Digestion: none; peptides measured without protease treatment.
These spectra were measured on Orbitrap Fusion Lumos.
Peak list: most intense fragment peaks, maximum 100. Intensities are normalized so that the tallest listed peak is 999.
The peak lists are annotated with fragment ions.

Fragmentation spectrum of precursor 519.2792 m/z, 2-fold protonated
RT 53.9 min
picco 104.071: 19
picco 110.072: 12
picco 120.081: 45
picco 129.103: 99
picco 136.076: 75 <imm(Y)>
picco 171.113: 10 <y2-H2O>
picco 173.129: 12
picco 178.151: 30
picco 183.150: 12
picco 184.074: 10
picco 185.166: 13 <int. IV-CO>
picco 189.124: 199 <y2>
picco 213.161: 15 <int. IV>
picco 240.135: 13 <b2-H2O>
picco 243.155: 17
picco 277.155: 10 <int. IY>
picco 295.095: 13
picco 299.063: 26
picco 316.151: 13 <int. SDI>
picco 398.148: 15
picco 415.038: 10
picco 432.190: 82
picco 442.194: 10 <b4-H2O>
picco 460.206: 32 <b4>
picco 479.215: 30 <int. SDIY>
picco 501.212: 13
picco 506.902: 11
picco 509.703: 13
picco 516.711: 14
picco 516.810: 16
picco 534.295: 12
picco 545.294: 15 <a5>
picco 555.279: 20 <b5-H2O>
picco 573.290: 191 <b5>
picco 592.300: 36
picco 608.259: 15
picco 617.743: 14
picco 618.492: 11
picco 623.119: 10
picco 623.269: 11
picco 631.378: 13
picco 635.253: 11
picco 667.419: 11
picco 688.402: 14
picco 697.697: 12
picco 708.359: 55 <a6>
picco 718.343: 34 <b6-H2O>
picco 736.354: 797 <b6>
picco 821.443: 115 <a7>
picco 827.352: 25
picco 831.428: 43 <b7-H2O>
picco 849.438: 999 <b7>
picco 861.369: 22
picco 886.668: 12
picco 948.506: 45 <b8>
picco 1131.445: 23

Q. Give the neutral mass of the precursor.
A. 1036.544 Da; that is (m/z − 1.00728) times 2.

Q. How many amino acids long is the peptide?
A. Residues: 9.

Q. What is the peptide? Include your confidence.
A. KESDIYIVA
Estimated probability: 0.99

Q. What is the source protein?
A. Serine/threonine-protein kinase RIO2 (RIOK2, Q9BVS4), residues 105 to 113.

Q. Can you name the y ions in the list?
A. y2.

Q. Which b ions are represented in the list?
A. b4, b5, b6, b7 and b8.